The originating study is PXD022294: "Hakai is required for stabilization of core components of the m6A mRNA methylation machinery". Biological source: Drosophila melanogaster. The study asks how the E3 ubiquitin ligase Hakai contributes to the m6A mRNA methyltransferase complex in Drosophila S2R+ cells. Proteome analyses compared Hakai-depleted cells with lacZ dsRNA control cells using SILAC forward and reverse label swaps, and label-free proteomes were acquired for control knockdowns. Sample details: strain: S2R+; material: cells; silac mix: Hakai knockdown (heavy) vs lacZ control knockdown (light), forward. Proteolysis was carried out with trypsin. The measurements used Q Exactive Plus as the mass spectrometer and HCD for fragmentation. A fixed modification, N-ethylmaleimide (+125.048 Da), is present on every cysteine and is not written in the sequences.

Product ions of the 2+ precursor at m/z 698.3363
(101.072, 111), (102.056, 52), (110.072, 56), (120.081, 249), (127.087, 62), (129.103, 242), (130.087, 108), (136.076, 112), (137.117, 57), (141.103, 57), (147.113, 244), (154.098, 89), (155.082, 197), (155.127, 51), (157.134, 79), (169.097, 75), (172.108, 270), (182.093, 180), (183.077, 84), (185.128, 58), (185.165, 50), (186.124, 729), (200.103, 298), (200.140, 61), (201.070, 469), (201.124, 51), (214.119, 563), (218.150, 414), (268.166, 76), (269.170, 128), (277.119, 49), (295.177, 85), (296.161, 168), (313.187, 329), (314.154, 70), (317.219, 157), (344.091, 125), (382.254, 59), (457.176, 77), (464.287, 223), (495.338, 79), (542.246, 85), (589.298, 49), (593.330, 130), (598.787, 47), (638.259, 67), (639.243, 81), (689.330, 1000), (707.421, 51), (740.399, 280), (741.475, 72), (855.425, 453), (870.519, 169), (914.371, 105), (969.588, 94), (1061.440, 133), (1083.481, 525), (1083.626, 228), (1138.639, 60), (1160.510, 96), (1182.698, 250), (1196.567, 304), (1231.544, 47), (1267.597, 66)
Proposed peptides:
* QALCDFEFVAK [firm, 99%]
Theoretical neutral mass: 1394.6540 Da
Precursor mass error: +2.9 ppm
Bond coverage: 10 of 10
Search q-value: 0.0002
Protein: protein-serine/threonine phosphatase (PpD3, Q9VH81)
Position in protein: 135-145
Taxon: Drosophila melanogaster
Measured neutral mass: 1394.658 Da
Fragment annotation: 147.113 y1, 218.150 y2, 317.219 y3, 464.287 y4, 593.330 y5, 740.399 y6, 855.425 y7, 1083.481 y8, 542.246 y8^2+, 1196.567 y9, 598.787 y9^2+, 1267.597 y10, 200.103 b2, 313.187 b3, 129.103 y1-18, 130.087 y1-17, 200.140 y2-18, 201.124 y2-17, 182.093 b2-18, 183.077 b2-17, 295.177 b3-18, 296.161 b3-17, 638.259 b5-18, 639.243 b5-17, 914.371 b7-18, 1061.440 b8-18, 1160.510 b9-18, 1231.544 b10-18, 101.072 a1, 172.108 a2, 689.330 precursor-18^2+, 157.134 int AL-28, 185.128 int AL, 277.119 int FE, 344.091 int CD, 457.176 int LCD, 102.056 imm. E, 120.081 imm. F